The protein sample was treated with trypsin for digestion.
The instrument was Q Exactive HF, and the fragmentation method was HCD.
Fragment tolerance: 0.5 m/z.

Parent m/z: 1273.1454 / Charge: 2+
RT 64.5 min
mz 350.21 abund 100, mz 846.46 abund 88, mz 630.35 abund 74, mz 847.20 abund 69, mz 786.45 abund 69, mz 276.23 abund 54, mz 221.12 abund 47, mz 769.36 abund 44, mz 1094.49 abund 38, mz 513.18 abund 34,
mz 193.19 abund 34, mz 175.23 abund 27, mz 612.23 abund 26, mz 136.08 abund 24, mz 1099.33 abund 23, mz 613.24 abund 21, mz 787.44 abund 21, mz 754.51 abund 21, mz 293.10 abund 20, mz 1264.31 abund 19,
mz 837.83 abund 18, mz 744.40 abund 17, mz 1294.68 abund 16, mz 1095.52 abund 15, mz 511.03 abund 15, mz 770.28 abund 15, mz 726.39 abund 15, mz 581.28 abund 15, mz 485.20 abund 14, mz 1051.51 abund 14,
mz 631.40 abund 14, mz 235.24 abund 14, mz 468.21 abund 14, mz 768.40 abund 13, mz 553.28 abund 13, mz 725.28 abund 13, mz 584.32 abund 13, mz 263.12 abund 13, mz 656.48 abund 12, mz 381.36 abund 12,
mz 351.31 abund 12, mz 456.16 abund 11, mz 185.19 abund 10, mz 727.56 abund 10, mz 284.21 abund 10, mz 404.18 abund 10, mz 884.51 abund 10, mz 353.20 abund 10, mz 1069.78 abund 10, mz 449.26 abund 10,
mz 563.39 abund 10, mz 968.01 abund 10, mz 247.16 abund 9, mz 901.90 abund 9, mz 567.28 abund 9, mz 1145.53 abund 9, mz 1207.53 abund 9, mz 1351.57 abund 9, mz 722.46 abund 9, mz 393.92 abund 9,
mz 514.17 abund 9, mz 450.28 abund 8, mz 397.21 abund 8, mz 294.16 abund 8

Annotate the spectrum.
175.23 [y1], 276.23 [y2], 630.35 [y5], 786.45 [y6], 656.48 [y11(2+)], 754.51 [y13(2+)], 846.46 [y15(2+)], 221.12 [b2], 350.21 [b3], 513.18 [b4], 612.23 [b5], 725.28 [b6], 768.40 [y6-18], 884.51 [y7-17], 1294.68 [y11-17], 193.19 [a2], 485.20 [a4], 584.32 [a5], 1264.31 [precursor-18(2+)], 136.08 [Y immonium], 351.31 [b3 isotope], 514.17 [b4 isotope], 631.40 [y5 isotope], 787.44 [y6 isotope]

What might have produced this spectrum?
GYEYVLEPSPVSLPLDRPQETR - 99%

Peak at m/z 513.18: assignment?
Assignment for m/z 513.18: b4, i.e. the first 4 residues (GYEY), charge 1+.